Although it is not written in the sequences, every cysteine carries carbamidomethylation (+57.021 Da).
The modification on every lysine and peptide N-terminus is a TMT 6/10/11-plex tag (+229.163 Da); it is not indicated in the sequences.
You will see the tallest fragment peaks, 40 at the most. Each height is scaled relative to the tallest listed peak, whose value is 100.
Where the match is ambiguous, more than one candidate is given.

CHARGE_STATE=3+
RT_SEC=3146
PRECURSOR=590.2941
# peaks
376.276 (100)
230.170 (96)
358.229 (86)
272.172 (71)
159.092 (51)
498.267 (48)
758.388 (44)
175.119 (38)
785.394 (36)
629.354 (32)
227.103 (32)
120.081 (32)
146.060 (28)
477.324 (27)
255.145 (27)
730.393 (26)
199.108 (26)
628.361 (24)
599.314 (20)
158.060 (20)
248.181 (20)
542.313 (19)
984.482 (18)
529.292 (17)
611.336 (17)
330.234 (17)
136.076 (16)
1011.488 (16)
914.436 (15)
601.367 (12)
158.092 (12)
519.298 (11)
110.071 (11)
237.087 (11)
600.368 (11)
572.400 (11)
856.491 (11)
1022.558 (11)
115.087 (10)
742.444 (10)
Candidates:
#1 QPSSEPEWTPEPR | 0.99
Formula: C75[13C]4H118N19[15N]O26 | Calculated mass: 1767.8631 Da | Backbone bonds with an ion: 9 of 12 | Protein match: Protein PRRC2B (PRRC2B, Q5JSZ5) | Residues: 911-923 | Protein's organism: Homo sapiens | Order taken from the database: P2-S3, S4-E5, P10-E11
Assignments:
whole tag 230.170
b(1) 358.229
y(2) 272.172
imm. W 159.092
y(4) 498.267
b(5) 758.388
y(1) 175.119
y(6) 785.394
int EP 227.103
y(2)-NH3 255.145
a(5) 730.393
int TP 199.108
y(5) 599.314
b(3) 542.313
b(7) 984.482
b(4)-H2O 611.336
a(1) 330.234
y(8) 1011.488
y(7) 914.436
y(1)-NH3 158.092

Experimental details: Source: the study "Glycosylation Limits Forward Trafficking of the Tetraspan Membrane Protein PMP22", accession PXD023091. The origin of the sample is Homo sapiens. Conditions of this sample: strain: HEK293; material: cell lysate; treatment: anti-myc co-immunoprecipitation (PMP22 bait); extract: anti-myc immunoprecipitate; method: TMT 6-plex, MudPIT LC-MS/MS. Digestion was done with trypsin. Fragmentation technique: HCD.